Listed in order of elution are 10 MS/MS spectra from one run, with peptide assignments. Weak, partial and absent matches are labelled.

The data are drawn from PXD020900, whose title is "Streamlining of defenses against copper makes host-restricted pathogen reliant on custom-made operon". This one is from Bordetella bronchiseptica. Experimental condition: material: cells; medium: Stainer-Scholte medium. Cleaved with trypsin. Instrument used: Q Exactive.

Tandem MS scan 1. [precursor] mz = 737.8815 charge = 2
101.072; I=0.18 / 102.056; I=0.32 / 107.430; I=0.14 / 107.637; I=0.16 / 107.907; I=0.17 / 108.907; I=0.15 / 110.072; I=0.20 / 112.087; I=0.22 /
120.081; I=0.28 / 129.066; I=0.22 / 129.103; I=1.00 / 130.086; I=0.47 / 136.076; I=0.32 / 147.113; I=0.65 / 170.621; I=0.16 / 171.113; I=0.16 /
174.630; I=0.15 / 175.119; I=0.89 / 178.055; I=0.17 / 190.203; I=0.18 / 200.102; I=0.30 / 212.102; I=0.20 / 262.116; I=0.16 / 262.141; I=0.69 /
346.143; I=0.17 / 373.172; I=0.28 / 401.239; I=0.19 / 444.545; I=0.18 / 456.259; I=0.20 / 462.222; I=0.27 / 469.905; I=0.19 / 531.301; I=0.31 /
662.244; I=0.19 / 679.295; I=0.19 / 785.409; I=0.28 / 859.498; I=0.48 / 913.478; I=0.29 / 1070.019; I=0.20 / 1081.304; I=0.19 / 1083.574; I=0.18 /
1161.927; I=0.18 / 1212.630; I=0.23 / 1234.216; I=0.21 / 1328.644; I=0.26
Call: RVAELSEQVAEDK isolated at M+1, high
Molecular formula: C61H104N18O24
Protein: Glutamine--fructose-6-phosphate aminotransferase [isomerizing] (glmS, Q7WE36)
Ion assignments:
imm Q: 101.072
imm E: 102.056
imm R-NH3: 112.087
y(1)-H2O: 129.103
y(1)-NH3: 130.086
y(1): 147.113
y(2): 262.141
y(3)-H2O: 373.172
b(4): 456.259
y(4): 462.222
b(8): 913.478
b(10): 1083.574
b(11): 1212.630

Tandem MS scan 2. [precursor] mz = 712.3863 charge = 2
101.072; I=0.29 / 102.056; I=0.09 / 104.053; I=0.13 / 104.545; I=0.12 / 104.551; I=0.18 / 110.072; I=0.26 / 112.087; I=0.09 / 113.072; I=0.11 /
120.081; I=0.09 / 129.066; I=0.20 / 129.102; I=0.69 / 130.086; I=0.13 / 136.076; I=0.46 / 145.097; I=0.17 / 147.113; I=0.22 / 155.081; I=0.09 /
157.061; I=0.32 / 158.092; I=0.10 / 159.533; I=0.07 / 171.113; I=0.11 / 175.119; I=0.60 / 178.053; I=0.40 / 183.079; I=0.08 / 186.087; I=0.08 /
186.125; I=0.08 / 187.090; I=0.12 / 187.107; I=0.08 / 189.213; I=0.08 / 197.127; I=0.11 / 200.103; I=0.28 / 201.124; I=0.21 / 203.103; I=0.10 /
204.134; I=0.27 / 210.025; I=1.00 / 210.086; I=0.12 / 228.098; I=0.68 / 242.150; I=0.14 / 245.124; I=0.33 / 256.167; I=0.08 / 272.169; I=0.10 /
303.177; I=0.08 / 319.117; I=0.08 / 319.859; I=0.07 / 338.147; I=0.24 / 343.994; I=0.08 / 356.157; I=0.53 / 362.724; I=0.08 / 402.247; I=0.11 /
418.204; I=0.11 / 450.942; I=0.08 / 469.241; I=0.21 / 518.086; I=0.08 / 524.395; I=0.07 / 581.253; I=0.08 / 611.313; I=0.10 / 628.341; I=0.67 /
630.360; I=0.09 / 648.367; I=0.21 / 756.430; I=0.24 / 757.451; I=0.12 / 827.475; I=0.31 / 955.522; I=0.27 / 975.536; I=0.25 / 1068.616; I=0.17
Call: (+27.99)-QAQLQAKPEQVR, fairly high
Molecular formula: C60H102N20O20
Mass error: +0.1 ppm
Protein: Trigger factor (tig, Q7WK84)
Ion assignments:
imm Q: 101.072
imm E: 102.056
imm R-NH3: 112.087
a(1): 129.066
b(1): 157.061
y(1)-NH3: 158.092
y(1): 175.119
a(2): 200.103
b(2)-H2O: 210.086
b(2): 228.098
b(3)-H2O: 338.147
b(3): 356.157
y(3): 402.247
b(4): 469.241
y(5)-NH3: 611.313
y(5): 628.341
y(6): 756.430
y(7): 827.475
y(9): 1068.616

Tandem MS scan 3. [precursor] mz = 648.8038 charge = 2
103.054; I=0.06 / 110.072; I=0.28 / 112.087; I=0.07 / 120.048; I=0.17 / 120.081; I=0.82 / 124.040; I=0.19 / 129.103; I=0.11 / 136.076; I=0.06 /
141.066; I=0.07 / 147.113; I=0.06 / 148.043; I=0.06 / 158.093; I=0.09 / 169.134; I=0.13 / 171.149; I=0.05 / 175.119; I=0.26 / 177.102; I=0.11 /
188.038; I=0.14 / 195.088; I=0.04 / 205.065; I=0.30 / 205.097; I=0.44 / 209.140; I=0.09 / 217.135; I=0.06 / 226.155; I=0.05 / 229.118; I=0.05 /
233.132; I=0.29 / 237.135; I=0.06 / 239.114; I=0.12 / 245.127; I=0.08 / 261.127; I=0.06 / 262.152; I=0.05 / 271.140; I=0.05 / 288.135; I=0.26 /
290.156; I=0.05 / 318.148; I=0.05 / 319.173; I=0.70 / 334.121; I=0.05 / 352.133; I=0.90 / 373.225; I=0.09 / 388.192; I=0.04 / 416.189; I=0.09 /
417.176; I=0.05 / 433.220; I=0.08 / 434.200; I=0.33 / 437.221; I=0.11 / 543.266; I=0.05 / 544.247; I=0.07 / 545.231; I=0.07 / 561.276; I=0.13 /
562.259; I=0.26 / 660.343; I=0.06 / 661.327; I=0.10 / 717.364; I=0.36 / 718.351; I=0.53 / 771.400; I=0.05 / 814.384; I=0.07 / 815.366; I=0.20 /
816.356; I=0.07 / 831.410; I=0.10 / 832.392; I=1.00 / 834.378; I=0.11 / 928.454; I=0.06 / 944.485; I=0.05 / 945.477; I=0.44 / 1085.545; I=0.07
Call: FGM(+15.99)INGVQN(+0.98)GSR, fairly high
Molecular formula: C53H85N17O19S
Mass error: +0.2 ppm
Protein: N-acetyltransferase YedL (L490_3623, A0ABR4RMM7)
Ion assignments:
imm R-NH3: 112.087
imm F: 120.081
y(1)-NH3: 158.093
y(1): 175.119
a(2): 177.102
GM(+15.99) internal: 205.065
b(2): 205.097
M(+15.99)I-CO internal: 233.132
y(2)-NH3: 245.127
M(+15.99)I internal: 261.127
y(2): 262.152
NGV internal: 271.140
b(3)-CH4SO: 288.135
GM(+15.99)I internal: 318.148
y(3): 319.173
b(3)-H2O: 334.121
b(3): 352.133
y(4)-H2O: 416.189
y(4)-NH3: 417.176
y(4): 434.200
y(5)-H2O: 544.247
y(5)-NH3: 545.231
y(5): 562.259
y(6): 661.327
y(7): 718.351
y(8)-H2O: 814.384
y(8)-NH3: 815.366
y(8): 832.392
y(9)-NH3: 928.454
y(9): 945.477

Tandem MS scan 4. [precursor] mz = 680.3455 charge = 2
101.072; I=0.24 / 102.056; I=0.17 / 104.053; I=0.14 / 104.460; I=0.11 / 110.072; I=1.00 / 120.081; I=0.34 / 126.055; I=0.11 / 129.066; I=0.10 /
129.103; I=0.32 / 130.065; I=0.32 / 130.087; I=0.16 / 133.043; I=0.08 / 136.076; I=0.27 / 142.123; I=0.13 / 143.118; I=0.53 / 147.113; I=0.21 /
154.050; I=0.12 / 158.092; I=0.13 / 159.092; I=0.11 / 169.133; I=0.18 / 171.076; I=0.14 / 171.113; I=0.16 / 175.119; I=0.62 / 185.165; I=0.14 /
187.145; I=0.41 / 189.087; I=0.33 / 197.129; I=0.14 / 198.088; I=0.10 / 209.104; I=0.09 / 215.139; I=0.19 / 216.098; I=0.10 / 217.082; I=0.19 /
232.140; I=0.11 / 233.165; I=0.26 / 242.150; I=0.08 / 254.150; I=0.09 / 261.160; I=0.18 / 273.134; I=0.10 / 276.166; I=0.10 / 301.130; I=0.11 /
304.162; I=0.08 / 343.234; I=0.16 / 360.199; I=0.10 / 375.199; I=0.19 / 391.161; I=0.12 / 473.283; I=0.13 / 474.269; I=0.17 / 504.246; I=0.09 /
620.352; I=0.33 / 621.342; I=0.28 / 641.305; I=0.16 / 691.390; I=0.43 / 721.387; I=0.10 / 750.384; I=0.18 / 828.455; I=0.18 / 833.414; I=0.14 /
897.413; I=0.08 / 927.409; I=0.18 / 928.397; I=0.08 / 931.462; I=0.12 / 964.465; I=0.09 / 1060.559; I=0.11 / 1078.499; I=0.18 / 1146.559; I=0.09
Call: LTD(-18.01)GYHAFLQGR, fairly high
Molecular formula: C62H90N18O17
Mass error: +2.4 ppm
Protein: Carbonic anhydrase (cah_1, A0ABR4RKQ0)
Ion assignments:
imm Q: 101.072
imm H: 110.072
imm F: 120.081
imm Y: 136.076
y(1)-NH3: 158.092
y(1): 175.119
a(2): 187.145
b(2)-H2O: 197.129
b(2): 215.139
y(2): 232.140
y(3): 360.199
y(4): 473.283
y(5): 620.352
y(6): 691.390
y(7): 828.455

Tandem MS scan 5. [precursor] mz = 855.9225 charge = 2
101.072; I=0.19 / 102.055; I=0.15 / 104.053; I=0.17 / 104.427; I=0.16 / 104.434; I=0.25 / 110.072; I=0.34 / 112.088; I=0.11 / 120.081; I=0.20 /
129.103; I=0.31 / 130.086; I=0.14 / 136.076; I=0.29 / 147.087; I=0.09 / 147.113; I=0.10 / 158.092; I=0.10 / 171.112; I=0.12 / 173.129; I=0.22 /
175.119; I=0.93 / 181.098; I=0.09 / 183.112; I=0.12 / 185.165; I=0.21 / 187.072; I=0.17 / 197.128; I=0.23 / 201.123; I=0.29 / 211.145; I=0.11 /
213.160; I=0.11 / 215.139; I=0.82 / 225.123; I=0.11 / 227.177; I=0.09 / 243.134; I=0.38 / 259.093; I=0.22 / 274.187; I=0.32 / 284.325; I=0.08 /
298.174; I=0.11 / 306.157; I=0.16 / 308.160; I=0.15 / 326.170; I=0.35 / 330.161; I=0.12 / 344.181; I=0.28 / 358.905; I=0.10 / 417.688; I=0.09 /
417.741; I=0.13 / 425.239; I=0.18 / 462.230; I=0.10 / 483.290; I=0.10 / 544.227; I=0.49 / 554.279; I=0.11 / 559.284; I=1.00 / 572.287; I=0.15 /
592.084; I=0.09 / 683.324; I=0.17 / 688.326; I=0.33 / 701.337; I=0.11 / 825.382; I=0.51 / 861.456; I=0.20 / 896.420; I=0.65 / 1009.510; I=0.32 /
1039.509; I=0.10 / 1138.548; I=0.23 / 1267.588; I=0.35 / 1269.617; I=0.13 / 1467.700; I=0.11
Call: EITVEEIAHEPATDR isolated at M+1, high
Molecular formula: C72H116N20O28
Protein: Methionine import ATP-binding protein MetN (metN, Q7WFU9)
Ion assignments:
a(1): 102.055
imm H: 110.072
imm R-NH3: 112.088
y(1)-NH3: 158.092
TV-CO internal: 173.129
y(1): 175.119
TV-H2O internal: 183.112
TV internal: 201.123
a(2): 215.139
b(2)-H2O: 225.123
b(2): 243.134
EE internal: 259.093
b(3)-H2O: 326.170
b(3): 344.181
b(4)-H2O: 425.239
y(4): 462.230
b(5)-H2O: 554.279
y(5): 559.284
b(5): 572.287
b(6)-H2O: 683.324
y(6): 688.326
b(6): 701.337
y(7): 825.382
y(8): 896.420
y(9): 1009.510
y(10): 1138.548
y(11): 1267.588
y(13): 1467.700

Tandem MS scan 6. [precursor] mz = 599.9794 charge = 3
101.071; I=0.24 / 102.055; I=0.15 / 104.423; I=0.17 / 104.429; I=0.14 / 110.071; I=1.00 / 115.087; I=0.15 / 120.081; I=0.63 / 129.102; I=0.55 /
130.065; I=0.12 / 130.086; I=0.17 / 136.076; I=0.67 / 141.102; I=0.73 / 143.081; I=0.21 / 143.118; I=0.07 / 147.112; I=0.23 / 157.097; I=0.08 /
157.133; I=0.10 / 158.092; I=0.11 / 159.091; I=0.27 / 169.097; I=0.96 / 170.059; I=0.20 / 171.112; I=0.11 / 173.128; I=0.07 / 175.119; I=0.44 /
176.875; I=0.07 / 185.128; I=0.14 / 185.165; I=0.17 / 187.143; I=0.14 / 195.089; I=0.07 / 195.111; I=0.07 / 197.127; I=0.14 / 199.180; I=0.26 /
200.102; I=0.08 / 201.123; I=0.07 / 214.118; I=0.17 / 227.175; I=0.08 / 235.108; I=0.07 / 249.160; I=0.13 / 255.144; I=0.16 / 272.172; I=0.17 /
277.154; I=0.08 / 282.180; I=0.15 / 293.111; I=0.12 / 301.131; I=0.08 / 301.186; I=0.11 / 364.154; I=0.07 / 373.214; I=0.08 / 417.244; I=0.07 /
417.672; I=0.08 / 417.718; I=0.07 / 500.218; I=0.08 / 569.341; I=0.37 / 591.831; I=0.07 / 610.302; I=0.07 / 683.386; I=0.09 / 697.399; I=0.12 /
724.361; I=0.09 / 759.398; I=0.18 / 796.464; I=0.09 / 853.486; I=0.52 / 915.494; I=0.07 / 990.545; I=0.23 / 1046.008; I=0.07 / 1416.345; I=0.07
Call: PALYEAYHGVQPVTPR, high
Molecular formula: C83H124N22O23
Mass error: -2.6 ppm
Protein: Diaminopimelate decarboxylase (lysA, A0ABR4RG61)
Ion assignments:
imm Q: 101.071
imm E: 102.055
imm H: 110.071
GV-CO internal: 129.102
imm Y: 136.076
a(2): 141.102
GV internal: 157.097
AL-CO internal: 157.133
y(1)-NH3: 158.092
b(2): 169.097
VT-CO internal: 173.128
y(1): 175.119
AL internal: 185.128
PV internal: 197.127
VT internal: 201.123
AY internal: 235.108
LY-CO internal: 249.160
y(2)-NH3: 255.144
y(2): 272.172
LY internal: 277.154
b(3): 282.180
YE internal: 293.111
YH internal: 301.131
y(3): 373.214
y(5): 569.341
y(6): 697.399
y(7): 796.464
y(8): 853.486
y(9): 990.545

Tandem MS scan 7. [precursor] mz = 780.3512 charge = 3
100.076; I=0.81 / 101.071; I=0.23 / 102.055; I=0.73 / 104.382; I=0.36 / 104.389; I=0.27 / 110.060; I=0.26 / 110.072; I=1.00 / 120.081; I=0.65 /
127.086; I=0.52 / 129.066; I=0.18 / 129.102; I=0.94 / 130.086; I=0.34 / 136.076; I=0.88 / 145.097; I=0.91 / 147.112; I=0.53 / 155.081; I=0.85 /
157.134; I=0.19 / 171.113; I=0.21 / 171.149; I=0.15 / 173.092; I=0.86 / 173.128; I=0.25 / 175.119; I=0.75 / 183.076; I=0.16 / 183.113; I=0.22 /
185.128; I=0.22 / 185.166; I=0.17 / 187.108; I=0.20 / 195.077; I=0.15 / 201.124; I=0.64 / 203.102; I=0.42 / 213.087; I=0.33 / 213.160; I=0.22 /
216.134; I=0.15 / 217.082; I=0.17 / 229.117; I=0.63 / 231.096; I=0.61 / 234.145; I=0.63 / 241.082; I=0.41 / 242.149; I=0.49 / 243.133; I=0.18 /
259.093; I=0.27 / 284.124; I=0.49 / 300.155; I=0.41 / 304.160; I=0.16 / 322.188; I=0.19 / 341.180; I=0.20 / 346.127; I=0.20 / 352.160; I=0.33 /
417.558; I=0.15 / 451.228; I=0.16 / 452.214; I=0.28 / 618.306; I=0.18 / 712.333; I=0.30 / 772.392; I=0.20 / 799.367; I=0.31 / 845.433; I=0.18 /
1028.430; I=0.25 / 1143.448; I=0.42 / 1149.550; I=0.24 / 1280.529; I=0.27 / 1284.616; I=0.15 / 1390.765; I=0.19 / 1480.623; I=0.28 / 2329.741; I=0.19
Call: ATEETDIVSLHN(+0.98)NDSPYSMSK, fairly high
Molecular formula: C97H151N25O40S
Mass error: +2.0 ppm
Protein: 3-beta hydroxysteroid dehydrogenase/isomerase family protein (L490_4997, A0ABR4RFC8)
Ion assignments:
imm E: 102.055
imm H: 110.072
y(1)-H2O: 129.102
y(1)-NH3: 130.086
imm Y: 136.076
a(2): 145.097
y(1): 147.112
b(2)-H2O: 155.081
b(2): 173.092
y(2)-H2O: 216.134
y(2): 234.145
b(3)-H2O: 284.124
ETD internal: 346.127
y(4): 452.214
y(6): 712.333
y(7): 799.367
y(9): 1028.430
y(10): 1143.448
y(11): 1280.529
y(13): 1480.623

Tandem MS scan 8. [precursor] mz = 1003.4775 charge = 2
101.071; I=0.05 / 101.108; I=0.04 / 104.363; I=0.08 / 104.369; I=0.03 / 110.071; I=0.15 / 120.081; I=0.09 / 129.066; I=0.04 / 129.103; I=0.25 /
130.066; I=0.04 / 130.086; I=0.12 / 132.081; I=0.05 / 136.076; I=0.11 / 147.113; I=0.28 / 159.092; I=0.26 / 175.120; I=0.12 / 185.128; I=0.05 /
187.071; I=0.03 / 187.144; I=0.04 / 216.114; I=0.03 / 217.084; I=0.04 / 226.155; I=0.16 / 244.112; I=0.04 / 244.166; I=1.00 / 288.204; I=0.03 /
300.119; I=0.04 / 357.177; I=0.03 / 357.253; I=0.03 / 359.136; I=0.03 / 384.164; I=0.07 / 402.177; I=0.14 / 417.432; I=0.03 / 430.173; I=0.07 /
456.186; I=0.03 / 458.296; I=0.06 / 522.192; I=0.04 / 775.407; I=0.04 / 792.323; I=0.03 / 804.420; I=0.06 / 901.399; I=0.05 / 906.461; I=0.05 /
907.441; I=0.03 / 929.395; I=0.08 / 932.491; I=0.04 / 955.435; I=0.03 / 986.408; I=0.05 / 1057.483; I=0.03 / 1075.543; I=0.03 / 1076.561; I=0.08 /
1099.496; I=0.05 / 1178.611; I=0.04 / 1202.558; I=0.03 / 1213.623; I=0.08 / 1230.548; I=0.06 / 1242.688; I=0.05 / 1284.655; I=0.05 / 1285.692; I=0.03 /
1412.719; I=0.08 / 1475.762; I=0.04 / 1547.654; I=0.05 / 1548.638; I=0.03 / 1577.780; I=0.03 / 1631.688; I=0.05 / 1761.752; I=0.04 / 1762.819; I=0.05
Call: ADGWYGAAHGIMTTDTLPK isolated at M+1, high
Molecular formula: C89H133N23O28S
Protein: Arginine biosynthesis bifunctional protein ArgJ (argJ, Q7WF54)
Ion assignments:
GA-CO internal: 101.071
imm K: 101.108
imm H: 110.071
GA internal: 129.066
y(1)-H2O: 129.103
y(1)-NH3: 130.086
imm Y: 136.076
y(1): 147.113
imm W: 159.092
b(2): 187.071
TD internal: 217.084
y(2)-H2O: 226.155
y(2): 244.166
y(3): 357.253
DGW internal: 359.136
a(4): 402.177
b(4): 430.173
b(9)-H2O++: 456.186
y(4): 458.296
b(8): 792.323
a(9): 901.399
y(8): 906.461
b(9): 929.395
b(10): 986.408
y(10): 1076.561
b(11): 1099.496
y(11): 1213.623
b(12): 1230.548
y(12): 1284.655
y(14): 1412.719
b(15): 1547.654

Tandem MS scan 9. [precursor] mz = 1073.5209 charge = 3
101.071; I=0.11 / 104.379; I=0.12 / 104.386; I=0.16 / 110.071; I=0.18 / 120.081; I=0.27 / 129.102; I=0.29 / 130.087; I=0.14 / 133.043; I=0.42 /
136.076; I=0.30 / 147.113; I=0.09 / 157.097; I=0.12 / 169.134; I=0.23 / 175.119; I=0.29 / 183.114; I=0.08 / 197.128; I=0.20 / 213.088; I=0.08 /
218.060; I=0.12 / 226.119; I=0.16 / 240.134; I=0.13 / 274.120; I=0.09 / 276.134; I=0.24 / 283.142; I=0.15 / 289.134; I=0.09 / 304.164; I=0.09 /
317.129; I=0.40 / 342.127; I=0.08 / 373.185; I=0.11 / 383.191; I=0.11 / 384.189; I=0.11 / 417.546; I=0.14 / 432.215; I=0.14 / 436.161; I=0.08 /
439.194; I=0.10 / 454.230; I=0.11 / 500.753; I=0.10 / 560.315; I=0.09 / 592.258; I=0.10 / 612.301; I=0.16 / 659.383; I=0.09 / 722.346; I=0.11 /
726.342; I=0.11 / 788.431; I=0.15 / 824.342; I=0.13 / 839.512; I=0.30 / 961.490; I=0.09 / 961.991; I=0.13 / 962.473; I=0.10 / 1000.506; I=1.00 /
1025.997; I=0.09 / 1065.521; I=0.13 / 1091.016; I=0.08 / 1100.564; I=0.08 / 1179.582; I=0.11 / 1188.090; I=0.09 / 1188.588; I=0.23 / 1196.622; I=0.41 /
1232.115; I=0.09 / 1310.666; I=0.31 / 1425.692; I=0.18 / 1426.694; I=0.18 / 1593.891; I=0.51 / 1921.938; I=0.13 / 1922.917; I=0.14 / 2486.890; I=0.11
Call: VGC(+57.02)FQYSPVEGAPAN(+0.98)TLDNPVPDEVKQER isolated at M+1, medium; alternatively VGC(+57.02)FQYSPVEGAPANTLDNPVPDEVKQER isolated at M+2, very low
The 1 Da shift has two readings: isotope or deamidation.
Protein: Ribosomal protein uS12 methylthiotransferase RimO (rimO, Q7WQS2)
Ion assignments (top candidate):
imm Q: 101.071
imm F: 120.081
a(2): 129.102
imm C(cam): 133.043
imm Y: 136.076
b(2): 157.097
PV-CO internal: 169.134
y(1): 175.119
PV internal: 197.128
PD internal: 213.088
GC(+57.02) internal: 218.060
GAP internal: 226.119
APA internal: 240.134
FQ internal: 276.134
a(3): 289.134
y(2): 304.164
b(3): 317.129
PDE internal: 342.127
PVEG internal: 383.191
y(3): 432.215
FQY internal: 439.194
PVEGA internal: 454.230
y(8)++: 500.753
y(4): 560.315
b(5): 592.258
y(5): 659.383
y(6): 788.431
b(7)-H2O: 824.342
y(17)++: 961.991
y(8): 1000.506
y(19)++: 1025.997
y(10)-NH3: 1179.582
y(22)++: 1188.588
y(10): 1196.622
y(23)++: 1232.115
y(11): 1310.666
y(12): 1425.692
y(12) isotope: 1426.694
y(17): 1922.917

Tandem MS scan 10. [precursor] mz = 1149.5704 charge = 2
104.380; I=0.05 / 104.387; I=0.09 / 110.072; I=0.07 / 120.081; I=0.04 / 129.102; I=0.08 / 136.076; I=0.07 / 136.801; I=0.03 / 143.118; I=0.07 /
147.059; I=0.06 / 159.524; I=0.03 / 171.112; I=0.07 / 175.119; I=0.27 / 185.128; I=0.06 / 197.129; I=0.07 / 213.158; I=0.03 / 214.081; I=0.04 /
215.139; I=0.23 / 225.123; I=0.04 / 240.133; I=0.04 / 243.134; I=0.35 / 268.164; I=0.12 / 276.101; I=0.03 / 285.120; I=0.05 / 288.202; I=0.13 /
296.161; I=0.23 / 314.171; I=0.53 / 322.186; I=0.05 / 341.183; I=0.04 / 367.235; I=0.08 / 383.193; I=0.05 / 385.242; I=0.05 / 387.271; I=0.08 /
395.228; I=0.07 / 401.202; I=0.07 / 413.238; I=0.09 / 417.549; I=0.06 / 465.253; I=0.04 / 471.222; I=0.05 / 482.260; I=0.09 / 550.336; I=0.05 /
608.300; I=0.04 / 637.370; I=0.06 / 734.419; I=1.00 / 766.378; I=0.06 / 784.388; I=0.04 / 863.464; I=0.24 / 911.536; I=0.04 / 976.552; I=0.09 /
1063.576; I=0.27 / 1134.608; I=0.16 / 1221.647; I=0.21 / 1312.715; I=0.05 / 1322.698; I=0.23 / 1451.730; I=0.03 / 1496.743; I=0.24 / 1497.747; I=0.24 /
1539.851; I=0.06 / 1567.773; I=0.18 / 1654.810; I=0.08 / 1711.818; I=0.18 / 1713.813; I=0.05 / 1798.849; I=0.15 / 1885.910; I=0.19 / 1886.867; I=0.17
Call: ELAVSSGSAC(+71.04)TSASLEPSYVLR, fairly high
Molecular formula: C97H160N26O36S
Mass error: +2.3 ppm
Protein: Cysteine desulfurase IscS (iscS, A0ABR4R9D3)
Ion assignments:
imm Y: 136.076
AV-CO internal: 143.118
AV internal: 171.112
y(1): 175.119
LA internal: 185.128
VL internal: 213.158
a(2): 215.139
b(2)-H2O: 225.123
b(2): 243.134
C(+71.04)T internal: 276.101
y(2): 288.202
b(3)-H2O: 296.161
b(3): 314.171
a(4): 385.242
y(3): 387.271
b(4)-H2O: 395.228
ASLE internal: 401.202
b(4): 413.238
b(5)-H2O: 482.260
y(4): 550.336
y(5): 637.370
y(6): 734.419
y(14)++: 784.388
y(7): 863.464
y(8): 976.552
y(9): 1063.576
y(10): 1134.608
y(11): 1221.647
y(12): 1322.698
y(13): 1496.743
y(13) isotope: 1497.747
y(14): 1567.773
y(15): 1654.810
y(16): 1711.818
y(17): 1798.849
y(18): 1885.910